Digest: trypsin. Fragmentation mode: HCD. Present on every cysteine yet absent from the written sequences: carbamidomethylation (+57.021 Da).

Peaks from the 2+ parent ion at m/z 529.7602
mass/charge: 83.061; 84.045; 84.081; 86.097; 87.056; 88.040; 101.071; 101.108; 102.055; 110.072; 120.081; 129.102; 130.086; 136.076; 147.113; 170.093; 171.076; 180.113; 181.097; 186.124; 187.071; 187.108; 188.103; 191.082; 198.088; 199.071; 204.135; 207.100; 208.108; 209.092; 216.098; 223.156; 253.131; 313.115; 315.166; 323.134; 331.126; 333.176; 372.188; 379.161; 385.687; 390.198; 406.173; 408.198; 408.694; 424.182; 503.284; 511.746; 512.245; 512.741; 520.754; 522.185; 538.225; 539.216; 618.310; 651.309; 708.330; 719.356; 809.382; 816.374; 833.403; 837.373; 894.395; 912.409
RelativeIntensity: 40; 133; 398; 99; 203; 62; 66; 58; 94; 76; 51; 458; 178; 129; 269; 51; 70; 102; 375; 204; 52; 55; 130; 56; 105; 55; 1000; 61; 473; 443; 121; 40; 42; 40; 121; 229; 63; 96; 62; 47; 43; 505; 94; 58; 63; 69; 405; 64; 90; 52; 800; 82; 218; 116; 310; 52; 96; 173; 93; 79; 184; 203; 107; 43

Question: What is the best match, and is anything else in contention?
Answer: QPNTDLGEGK
Probability correct: 99%

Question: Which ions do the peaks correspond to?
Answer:
- y2, 204.135
- parent-H2O 2+, 520.754
- y4, 390.198
- b2-H2O, 208.108
- y1-H2O, 129.102
- b2-NH3, 209.092
- y5, 503.284
- imm(K-NH3), 84.081
- y6, 618.310
- y1, 147.113
- b3-NH3, 323.134
- b5-H2O, 538.225
- y2-H2O, 186.124
- imm(N), 87.056
- b8-H2O, 837.373
- y8, 833.403
- y1-NH3, 130.086
- y7, 719.356
- imm(E-H2O), 84.045
- internal-NT-CO, 188.103
- y3-H2O, 315.166
- internal-NT, 216.098
- b5-NH3, 539.216
- b9-H2O, 894.395
- internal-NT-H2O, 198.088
- imm(L/I), 86.097
- y3, 333.176
- b7-H2O, 708.330
- imm(E), 102.055
- y8-NH3, 816.374
- b4-NH3, 424.182
- a1, 101.071
- internal-NTD, 331.126
- y8-NH3 2+, 408.694
- imm(D), 88.040
- y4-H2O, 372.188
- y8-H2O 2+, 408.198
- imm(K), 101.108
- y2-NH3, 187.108
- b6-H2O, 651.309
- internal-GE, 187.071
- b9, 912.409
- internal-NTD-H2O, 313.115

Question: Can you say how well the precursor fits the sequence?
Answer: Calculated m/z: 529.7593; error: +1.7 ppm.

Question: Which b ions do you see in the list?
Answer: b9.

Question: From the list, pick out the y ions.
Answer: y1, y2, y3, y4, y5, y6, y7 and y8.